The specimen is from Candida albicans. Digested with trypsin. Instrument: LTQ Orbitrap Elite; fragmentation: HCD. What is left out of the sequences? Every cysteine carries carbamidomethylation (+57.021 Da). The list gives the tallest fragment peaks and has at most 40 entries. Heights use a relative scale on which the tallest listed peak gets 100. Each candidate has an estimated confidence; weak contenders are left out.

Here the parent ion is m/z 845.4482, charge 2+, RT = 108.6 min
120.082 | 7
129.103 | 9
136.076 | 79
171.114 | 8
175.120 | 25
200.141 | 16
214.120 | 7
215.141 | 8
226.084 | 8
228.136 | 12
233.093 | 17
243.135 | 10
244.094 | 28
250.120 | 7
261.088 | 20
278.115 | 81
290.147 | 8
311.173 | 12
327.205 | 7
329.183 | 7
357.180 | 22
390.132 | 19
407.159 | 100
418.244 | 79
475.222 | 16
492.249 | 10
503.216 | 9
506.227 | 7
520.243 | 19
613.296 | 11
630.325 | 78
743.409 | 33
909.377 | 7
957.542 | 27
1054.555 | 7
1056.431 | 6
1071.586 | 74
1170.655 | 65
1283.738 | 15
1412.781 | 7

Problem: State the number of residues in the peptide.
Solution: 15 residues long.

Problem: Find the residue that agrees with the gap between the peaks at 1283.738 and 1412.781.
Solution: A difference of 129.043 is observed; it matches glutamate (E), residue mass 129.043.

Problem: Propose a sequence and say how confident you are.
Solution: YNEIVNLTLPDGSVR
Estimated probability: 0.99

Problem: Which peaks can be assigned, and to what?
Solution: b3 at 407.159 | b2 at 278.115 | y4 at 418.244 | immonium Y at 136.076 | y6 at 630.325 | y10 at 1071.586 | y11 at 1170.655 | y7 at 743.409 | int(NE) at 244.094 | y9 at 957.542 | y1 at 175.120 | int(NEI) at 357.180 | b2-NH3 at 261.088 | b4 at 520.243 | b3-NH3 at 390.132 | int(NL-CO) at 200.141 | y12 at 1283.738 | int(NL) at 228.136 | int(NLT-H2O) at 311.173 | y6-NH3 at 613.296 | int(EI) at 243.135 | a4 at 492.249 | b4-NH3 at 503.216 | int(LT) at 215.141 | int(NE-H2O) at 226.084 | int(IVN) at 327.205 | int(NLT) at 329.183 | y13 at 1412.781 | y10-NH3 at 1054.555 | int(VN) at 214.120 | a2 at 250.120

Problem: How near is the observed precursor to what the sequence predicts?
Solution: The computed m/z is 845.4440; the error is therefore +5.0 ppm.